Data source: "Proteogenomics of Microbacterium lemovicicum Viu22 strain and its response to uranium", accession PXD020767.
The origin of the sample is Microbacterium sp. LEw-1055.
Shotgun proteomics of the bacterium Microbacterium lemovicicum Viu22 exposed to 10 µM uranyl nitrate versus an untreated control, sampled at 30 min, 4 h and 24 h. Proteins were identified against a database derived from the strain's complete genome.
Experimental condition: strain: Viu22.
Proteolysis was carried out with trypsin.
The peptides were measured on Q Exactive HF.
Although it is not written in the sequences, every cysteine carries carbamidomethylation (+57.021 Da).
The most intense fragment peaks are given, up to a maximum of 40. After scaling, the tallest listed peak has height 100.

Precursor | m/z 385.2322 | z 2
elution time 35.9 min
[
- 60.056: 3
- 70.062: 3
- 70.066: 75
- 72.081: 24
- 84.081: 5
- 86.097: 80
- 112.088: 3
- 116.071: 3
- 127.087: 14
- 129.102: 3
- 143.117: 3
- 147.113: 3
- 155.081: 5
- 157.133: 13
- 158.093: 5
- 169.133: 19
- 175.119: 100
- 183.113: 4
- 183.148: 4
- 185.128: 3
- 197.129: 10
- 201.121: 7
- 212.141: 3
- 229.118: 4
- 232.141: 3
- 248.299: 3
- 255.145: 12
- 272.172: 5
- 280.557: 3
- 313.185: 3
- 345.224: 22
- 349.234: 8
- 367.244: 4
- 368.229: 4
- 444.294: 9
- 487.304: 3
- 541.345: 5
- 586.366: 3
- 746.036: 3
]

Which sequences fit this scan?
LDPVIGR
How sure: 0.98
Other contenders: nothing close

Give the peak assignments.
immonium P (70.066), immonium V (72.081), immonium L/I (86.097), immonium R-17 (112.088), y1-17 (158.093), PV-28 internal (169.133), y1 (175.119), PV internal (197.129), a2 (201.121), b2 (229.118), y2 (232.141), y3 (345.224), y4 (444.294), y5 (541.345)

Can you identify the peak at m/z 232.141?
m/z 232.141 is due to y2, that is, the last 2 residues (GR), charge 1+.

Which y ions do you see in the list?
y1, y2, y3, y4 and y5.

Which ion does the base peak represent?
What appears at m/z 175.119 is y1, namely the last residue (R), charge 1+.

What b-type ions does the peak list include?
b2.